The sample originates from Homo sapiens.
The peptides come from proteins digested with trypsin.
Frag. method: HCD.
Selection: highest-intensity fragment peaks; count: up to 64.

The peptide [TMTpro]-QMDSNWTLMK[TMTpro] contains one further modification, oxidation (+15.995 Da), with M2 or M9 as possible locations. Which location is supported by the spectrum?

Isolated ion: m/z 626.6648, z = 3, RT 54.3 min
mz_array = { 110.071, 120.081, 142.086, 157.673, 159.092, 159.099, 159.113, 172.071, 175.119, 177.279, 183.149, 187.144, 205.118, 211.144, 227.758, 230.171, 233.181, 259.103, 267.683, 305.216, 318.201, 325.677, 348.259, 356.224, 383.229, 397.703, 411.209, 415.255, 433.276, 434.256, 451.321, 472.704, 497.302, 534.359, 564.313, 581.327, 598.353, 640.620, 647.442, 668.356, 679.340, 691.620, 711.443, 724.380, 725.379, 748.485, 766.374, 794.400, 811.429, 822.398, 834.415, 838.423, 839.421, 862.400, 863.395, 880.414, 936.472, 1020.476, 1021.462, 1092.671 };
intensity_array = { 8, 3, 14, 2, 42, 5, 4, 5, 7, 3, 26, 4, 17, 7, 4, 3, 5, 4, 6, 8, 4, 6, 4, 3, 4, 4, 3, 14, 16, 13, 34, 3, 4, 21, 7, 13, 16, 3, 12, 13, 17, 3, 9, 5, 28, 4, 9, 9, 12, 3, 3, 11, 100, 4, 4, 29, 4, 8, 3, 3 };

When tested against y2 at 598.353, b3 at 679.340 and b5 at 880.414, the placement at M9 holds and the placement at M2 does not. M9 is the site: [TMTpro]-QMDSNWTLM[Oxidation]K[TMTpro].

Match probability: 0.99
Peak assignments:
159.092  imm. W
305.216  intact tag
356.224  y3²⁺
433.276  b1
451.321  y1
534.359  y2-CH4SO
564.313  b2
581.327  y2-NH3
598.353  y2
647.442  y3-CH4SO
679.340  b3
711.443  y3
748.485  y4-CH4SO
766.374  b4
862.400  b5-H2O
863.395  b5-NH3
880.414  b5